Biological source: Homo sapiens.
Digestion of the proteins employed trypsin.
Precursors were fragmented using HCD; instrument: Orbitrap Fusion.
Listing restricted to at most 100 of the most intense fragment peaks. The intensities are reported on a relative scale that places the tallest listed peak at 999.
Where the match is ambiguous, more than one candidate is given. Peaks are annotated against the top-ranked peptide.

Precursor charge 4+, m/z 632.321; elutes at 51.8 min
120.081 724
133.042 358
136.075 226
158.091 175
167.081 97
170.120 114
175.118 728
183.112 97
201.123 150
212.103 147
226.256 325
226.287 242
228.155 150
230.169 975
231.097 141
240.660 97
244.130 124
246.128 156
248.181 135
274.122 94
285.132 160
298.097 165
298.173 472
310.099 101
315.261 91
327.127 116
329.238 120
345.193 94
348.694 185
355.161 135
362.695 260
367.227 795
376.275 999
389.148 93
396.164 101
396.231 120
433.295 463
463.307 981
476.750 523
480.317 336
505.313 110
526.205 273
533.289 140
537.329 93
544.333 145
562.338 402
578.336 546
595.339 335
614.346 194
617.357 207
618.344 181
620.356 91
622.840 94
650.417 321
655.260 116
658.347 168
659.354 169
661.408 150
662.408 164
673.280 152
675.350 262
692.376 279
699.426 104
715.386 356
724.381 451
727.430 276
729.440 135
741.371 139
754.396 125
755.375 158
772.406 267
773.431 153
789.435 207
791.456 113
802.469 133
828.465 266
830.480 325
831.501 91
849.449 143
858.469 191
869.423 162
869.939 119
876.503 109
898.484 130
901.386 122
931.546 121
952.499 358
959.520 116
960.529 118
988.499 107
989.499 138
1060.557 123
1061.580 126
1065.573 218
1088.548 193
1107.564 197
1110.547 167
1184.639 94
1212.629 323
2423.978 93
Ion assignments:
376.28 y1
463.31 y2
230.17 tag ion
367.23 b1
120.08 Imm-F
578.34 y3
476.75 b6++
298.17 b3++
724.38 b4
952.50 b6
133.04 Imm-C(cam)
480.32 b2
595.34 b3
1212.63 b8
692.38 y4
526.21 internal-HC(+57.02)ID
772.41 y5-NH3
675.35 b9++
362.70 b4++
1065.57 b7
789.44 y5
869.42 b12++
755.38 b10++
533.29 b7++
327.13 internal-DPN
240.66 b2++
389.15 internal-C(+57.02)ID
Ranking:
- (+229.16)-HLN(+0.98)EIDLFHC(+57.02)IDPNDSK(+229.16) [0.99]
Mods: a TMT 6/10/11-plex tag on the N-terminus, deamidation on N3, carbamidomethylation on C10 and a TMT 6/10/11-plex tag on K17; Chemical formula: C105[13C]8H174N26[15N]2O35S; Explained intensity: 47%; Cleavages seen: 14 of 16; Species: Homo sapiens; Order not shown by the fragments: I5-D6, I11-D12